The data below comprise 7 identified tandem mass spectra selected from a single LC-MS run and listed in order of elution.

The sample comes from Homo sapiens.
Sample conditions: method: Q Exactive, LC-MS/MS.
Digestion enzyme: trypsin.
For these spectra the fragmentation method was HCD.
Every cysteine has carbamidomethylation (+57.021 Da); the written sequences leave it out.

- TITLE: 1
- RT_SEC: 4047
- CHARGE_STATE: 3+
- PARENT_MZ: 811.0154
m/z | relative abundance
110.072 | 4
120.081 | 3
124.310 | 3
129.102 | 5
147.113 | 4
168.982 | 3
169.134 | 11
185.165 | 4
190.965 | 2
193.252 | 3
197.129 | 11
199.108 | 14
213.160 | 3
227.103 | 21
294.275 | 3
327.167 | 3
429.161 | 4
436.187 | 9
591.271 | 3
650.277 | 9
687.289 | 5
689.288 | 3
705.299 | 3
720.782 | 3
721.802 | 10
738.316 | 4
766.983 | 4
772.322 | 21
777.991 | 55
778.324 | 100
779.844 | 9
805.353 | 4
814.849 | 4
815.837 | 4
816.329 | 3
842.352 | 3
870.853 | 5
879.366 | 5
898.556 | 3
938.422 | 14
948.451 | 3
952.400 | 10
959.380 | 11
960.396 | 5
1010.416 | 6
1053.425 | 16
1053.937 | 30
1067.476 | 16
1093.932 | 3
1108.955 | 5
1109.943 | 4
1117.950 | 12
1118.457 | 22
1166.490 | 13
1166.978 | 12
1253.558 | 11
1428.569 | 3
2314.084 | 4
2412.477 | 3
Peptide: VPESDFQWPRDDHGDVDCEK
Confidence: almost certain
Precursor error: +2.5 ppm
Protein: Phosphorylase b kinase regulatory subunit alpha, liver isoform (PHKA2, P46019)
Neutral mass: 2430.024 Da
Peaks accounted for: 778.324: y19(3+) iso1, 777.991: y19(3+), 1118.457: y18(2+) iso1, 1053.425: y17(2+), 1166.490: y19(2+), 1117.950: y18(2+), 169.134: a2, 197.129: b2, 959.380: y8, 952.400: y15(2+), 721.802: y12(2+), 650.277: y5, 436.187: y3, 129.102: y1-H2O, 1108.955: y18-H2O(2+), 110.072: H immonium, 429.161: int. PESD, 147.113: y1, 814.849: y13(2+), 805.353: b13(2+), 120.081: F immonium

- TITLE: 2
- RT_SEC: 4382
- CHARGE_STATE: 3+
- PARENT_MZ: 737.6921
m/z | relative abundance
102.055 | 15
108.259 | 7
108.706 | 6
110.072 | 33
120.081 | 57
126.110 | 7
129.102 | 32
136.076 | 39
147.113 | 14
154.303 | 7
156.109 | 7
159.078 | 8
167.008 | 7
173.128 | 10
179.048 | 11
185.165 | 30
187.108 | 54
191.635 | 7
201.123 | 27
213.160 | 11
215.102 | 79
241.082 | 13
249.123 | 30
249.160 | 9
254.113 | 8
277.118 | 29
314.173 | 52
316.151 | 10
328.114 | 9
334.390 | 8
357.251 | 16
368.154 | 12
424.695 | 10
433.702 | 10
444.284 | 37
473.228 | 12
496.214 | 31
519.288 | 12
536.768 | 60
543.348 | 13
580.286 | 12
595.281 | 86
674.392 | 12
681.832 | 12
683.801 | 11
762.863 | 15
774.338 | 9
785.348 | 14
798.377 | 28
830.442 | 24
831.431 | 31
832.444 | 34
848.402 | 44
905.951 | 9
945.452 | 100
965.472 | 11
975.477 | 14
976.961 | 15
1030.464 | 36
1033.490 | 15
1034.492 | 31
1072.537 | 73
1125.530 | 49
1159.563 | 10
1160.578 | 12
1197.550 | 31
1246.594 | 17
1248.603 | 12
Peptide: TEHQVPSSVSSPDDAMVSPLK
Confidence: almost certain
Precursor error: +0.9 ppm
Protein: Cordon-bleu protein-like 1 (COBLL1, Q53SF7)
Neutral mass: 2210.054 Da
Peaks accounted for: 595.281: b5, 1072.537: y10, 536.768: y10(2+), 444.284: y4, 110.072: H immonium, 129.102: y1-H2O, 496.214: b4, 1034.492: b10-H2O, 1246.594: y12, 357.251: y3, 102.055: E immonium, 147.113: y1, 975.477: y9, 543.348: y5, 674.392: y6, 368.154: b3, 580.286: y11(2+), 965.472: b9, 424.695: b8-H2O(2+), 1159.563: y11, 433.702: b8(2+), 328.114: int. PDD

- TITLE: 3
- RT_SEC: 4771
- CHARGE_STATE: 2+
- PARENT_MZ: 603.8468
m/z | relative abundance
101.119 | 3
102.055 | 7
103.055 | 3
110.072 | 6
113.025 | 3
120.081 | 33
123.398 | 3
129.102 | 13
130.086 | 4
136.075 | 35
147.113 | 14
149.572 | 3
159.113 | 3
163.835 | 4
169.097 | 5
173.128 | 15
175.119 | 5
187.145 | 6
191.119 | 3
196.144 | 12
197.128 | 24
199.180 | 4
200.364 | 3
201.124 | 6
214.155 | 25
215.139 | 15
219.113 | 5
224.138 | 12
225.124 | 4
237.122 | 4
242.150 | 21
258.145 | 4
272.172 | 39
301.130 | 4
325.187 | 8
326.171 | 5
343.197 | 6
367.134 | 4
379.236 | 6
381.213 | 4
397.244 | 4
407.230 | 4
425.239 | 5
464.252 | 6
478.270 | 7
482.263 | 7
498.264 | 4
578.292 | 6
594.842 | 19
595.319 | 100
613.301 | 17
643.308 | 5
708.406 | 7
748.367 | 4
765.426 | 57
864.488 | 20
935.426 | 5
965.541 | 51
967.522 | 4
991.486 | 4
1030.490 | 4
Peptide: QLTVGLPPEPR
Confidence: almost certain
Precursor error: +1.8 ppm
Protein: Phosphorylase b kinase regulatory subunit alpha, liver isoform (PHKA2, P46019)
Neutral mass: 1205.679 Da
Peaks accounted for: 595.319: y5, 765.426: y7, 965.541: y9, 272.172: y2, 214.155: a2, 197.128: int. LT-H2O, 242.150: b2, 864.488: y8, 594.842: parent-H2O(2+), 173.128: int. TV-CO, 215.139: int. LT, 224.138: b2-H2O, 325.187: b3-H2O, 482.263: b5-NH3, 708.406: y6, 102.055: E immonium, 187.145: int. LT-CO, 578.292: y5-NH3, 343.197: b3, 201.124: int. TV, 175.119: y1, 425.239: b4-NH3, 326.171: b3-NH3, 498.264: y4, 225.124: b2-NH3, 258.145: int. TVG

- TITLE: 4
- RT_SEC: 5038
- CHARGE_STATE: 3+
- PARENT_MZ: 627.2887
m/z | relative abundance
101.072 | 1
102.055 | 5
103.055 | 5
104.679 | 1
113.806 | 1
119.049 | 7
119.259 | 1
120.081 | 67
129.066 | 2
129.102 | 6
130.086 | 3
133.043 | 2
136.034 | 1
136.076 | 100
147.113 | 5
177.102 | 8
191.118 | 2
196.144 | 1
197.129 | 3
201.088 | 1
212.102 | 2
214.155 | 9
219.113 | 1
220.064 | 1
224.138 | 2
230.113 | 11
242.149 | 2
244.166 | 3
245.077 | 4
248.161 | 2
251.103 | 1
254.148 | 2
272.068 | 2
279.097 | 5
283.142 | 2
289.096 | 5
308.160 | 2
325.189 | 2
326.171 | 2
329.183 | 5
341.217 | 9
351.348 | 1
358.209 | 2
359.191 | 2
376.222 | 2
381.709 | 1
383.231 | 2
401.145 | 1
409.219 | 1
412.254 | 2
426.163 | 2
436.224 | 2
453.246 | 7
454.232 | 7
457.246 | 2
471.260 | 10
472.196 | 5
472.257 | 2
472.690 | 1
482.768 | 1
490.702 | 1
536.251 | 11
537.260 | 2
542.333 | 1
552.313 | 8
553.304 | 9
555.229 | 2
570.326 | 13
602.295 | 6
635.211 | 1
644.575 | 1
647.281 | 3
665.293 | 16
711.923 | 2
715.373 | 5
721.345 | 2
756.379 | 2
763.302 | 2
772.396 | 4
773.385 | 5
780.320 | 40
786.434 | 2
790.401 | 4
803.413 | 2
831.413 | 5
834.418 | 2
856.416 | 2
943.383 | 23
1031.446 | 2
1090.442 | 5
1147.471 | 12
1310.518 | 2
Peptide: QITQVYGFYDECQTK
Confidence: almost certain
Precursor error: -0.8 ppm
Protein: Serine/threonine-protein phosphatase 6 catalytic subunit (PPP6C, O00743)
Neutral mass: 1878.844 Da
Peaks accounted for: 136.076: Y immonium, 120.081: F immonium, 780.320: y6, 943.383: y7, 665.293: y5, 570.326: b5, 1147.471: y9, 536.251: y4, 230.113: int. TQ, 471.260: b4, 553.304: b5-NH3, 214.155: a2, 552.313: b5-H2O, 453.246: b4-H2O, 454.232: b4-NH3, 129.102: y1-H2O, 472.196: y7(2+), 279.097: int. YD, 773.385: b7-NH3, 147.113: y1, 102.055: E immonium, 1090.442: y8, 289.096: int. CQ, 329.183: int. TQV, 715.373: b6-H2O, 790.401: b7, 772.396: b7-H2O, 245.077: int. DE, 130.086: y1-NH3, 647.281: y5-H2O, 242.149: b2, 376.222: y3, 212.102: int. TQ-H2O, 359.191: y3-NH3, 248.161: y2, 133.043: C(cam) immonium, 325.189: b3-H2O, 326.171: b3-NH3, 358.209: y3-H2O, 426.163: int. FYD, 224.138: b2-H2O, 251.103: int. YD-CO, 542.333: a5, 101.072: a1

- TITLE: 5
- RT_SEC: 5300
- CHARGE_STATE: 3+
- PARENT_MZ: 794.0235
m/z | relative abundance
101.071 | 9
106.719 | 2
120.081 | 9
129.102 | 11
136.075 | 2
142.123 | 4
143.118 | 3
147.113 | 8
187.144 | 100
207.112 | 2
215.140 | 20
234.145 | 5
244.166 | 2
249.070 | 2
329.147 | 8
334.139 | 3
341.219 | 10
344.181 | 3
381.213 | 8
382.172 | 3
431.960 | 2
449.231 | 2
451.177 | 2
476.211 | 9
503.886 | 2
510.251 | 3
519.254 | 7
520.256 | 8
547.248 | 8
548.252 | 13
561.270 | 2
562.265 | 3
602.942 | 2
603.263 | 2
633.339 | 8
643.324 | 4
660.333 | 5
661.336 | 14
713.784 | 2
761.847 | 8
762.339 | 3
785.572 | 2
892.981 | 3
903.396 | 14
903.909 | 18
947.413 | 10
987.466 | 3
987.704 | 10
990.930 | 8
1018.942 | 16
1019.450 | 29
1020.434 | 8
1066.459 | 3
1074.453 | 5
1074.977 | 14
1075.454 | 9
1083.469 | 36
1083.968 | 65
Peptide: TIEGSSPADNRYSEYAEEFSK
Confidence: highly likely
Precursor error: -0.7 ppm
Protein: Phosphatidylinositol-3,5-bisphosphate 3-phosphatase MTMR6 (MTMR6, Q9Y217)
Neutral mass: 2379.049 Da
Peaks accounted for: 187.144: a2, 1083.968: y19(2+) iso1, 1083.469: y19(2+), 1019.450: y18(2+) iso1, 215.140: b2, 1018.942: y18(2+), 903.396: y15(2+), 129.102: y1-H2O, 120.081: F immonium, 761.847: y12(2+), 381.213: y3, 147.113: y1, 329.147: int. GSSP, 1074.453: y19-H2O(2+), 234.145: y2, 510.251: y4, 344.181: b3, 136.075: Y immonium

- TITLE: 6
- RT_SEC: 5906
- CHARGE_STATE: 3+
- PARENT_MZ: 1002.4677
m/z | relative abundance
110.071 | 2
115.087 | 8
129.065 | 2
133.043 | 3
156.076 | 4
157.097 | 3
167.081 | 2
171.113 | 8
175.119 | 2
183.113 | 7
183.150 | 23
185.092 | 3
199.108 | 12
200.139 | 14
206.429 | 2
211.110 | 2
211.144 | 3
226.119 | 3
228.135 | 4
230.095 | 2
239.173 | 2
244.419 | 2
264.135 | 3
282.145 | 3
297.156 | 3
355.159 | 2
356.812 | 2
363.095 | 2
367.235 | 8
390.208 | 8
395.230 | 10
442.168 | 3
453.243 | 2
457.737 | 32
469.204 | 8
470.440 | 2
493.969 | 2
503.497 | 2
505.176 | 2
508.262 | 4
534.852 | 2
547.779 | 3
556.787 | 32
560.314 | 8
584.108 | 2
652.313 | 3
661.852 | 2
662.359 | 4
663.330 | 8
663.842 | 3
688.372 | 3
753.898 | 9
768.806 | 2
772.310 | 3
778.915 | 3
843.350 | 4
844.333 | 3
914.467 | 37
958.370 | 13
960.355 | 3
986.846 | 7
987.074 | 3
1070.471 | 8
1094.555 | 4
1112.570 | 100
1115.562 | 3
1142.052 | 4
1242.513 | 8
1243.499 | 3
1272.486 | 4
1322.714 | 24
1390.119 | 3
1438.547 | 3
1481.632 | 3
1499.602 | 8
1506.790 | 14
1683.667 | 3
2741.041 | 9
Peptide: QVPGAAGDSSEAN[Deamidated]GPCPSPIPTPEQGLSQR
Confidence: highly likely
Precursor error: -0.7 ppm
Protein: Paralemmin-3 (PALM3, A6NDB9)
Neutral mass: 3004.381 Da
Peaks accounted for: 1112.570: y10, 914.467: y8, 556.787: y10(2+), 457.737: y8(2+), 1322.714: y12, 183.150: int. PI-CO, 1506.790: y14, 200.139: a2, 199.108: int. PT, 395.230: int. PSPI, 753.898: y14(2+), 1242.513: b14, 560.314: y5, 171.113: int. GL, 1070.471: b12, 469.204: int. PGAAGD, 1499.602: b16, 390.208: y3, 1094.555: y10-H2O, 228.135: b2, 508.262: y9(2+), 157.097: int. PS-CO, 185.092: int. PS, 688.372: y6, 282.145: int. PSP, 133.043: C(cam) immonium, 226.119: int. PGA, 547.779: y10-H2O(2+), 652.313: int. PCPSPI, 211.144: int. PI, 264.135: int. PSP-H2O, 297.156: int. PGAA, 167.081: int. PS-H2O, 175.119: y1, 453.243: b5, 355.159: int. PEQ, 661.852: y12(2+), 211.110: b2-NH3, 129.065: int. GA

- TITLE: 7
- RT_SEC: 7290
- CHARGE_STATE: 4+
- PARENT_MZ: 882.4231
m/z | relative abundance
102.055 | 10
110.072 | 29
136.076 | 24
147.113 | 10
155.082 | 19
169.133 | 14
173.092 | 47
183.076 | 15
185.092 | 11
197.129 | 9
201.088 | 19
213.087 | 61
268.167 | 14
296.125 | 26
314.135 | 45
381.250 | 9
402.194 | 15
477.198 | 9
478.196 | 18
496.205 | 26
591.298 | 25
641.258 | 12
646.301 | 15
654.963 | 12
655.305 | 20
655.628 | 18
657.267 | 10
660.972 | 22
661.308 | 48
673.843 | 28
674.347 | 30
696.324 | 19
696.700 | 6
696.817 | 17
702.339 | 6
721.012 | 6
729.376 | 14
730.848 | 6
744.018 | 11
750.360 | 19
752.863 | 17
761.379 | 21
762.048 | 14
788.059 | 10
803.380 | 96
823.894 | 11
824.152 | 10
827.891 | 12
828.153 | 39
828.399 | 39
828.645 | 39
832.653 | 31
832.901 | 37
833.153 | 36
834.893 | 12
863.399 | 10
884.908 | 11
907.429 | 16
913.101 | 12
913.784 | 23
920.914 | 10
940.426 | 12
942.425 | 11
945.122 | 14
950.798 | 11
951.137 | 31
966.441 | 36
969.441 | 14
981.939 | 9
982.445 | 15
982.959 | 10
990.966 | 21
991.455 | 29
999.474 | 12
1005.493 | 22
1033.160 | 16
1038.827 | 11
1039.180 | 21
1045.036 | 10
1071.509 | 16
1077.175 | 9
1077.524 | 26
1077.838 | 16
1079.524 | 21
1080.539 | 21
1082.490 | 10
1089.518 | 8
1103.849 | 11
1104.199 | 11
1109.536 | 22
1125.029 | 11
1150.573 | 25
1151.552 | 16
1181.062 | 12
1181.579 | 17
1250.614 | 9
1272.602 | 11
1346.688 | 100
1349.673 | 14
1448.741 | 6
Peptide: EAPDTYLAQGPDRTPDTNHTPVALYPDSDLEK
Confidence: highly likely
Precursor error: +2.8 ppm
Protein: NF-kappa-B inhibitor beta (NFKBIB, Q15653)
Neutral mass: 3525.663 Da
Peaks accounted for: 1346.688: y12, 803.380: y7, 173.092: a2, 314.135: int. PDT, 966.441: y8, 951.137: y26(3+) iso1, 674.347: y12(2+) iso1, 110.072: H immonium, 673.843: y12(2+), 296.125: int. PDT-H2O, 496.205: b5-H2O, 1150.573: y10, 591.298: y5, 136.076: Y immonium, 1109.536: y30(3+), 1079.524: y9, 201.088: b2, 402.194: y7(2+), 183.076: b2-H2O, 268.167: int. PVA, 913.101: y25(3+), 950.798: y26(3+), 1038.827: y28(3+), 1272.602: b24-NH3(2+), 102.055: a1, 1082.490: b20-NH3(2+), 147.113: y1, 381.250: int. PVAL, 477.198: int. PDTY, 1077.175: y29(3+)